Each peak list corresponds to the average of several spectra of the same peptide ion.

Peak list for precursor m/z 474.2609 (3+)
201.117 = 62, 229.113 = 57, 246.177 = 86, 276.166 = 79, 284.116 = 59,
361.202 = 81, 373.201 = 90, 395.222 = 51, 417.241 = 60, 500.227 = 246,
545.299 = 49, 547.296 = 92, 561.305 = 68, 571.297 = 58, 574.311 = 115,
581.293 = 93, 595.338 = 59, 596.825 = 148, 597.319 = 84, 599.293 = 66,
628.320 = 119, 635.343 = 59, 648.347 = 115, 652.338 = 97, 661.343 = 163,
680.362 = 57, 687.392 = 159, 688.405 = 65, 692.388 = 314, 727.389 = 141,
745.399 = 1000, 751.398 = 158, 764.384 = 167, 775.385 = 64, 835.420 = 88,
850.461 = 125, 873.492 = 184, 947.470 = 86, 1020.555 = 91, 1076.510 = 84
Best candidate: VEATFKPTSVDVK
Probability: 99%
Other possibilities: none close
Formula: C64H105N15O21 | Matched intensity: 59% | Bonds covered: 10 of 12 | Order not shown by the fragments: S9-V10, V12-K13
Identified fragments: [(201.117, "a2"), (229.113, "b2"), (246.177, "y2"), (276.166, "internal FK"), (361.202, "y3"), (373.201, "y7^2"), (500.227, "internal PTSVD"), (547.296, "y5"), (561.305, "y10^2"), (596.825, "y11^2"), (597.319, "y11^2 iso1"), (599.293, "internal PTSVDV"), (648.347, "y6"), (652.338, "y12-H2O^2"), (661.343, "y12^2"), (727.389, "y7-H2O"), (745.399, "y7"), (873.492, "y8"), (1020.555, "y9")]

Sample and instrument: The sample analysed here came from Zea mays. The experiment used CID for fragmentation.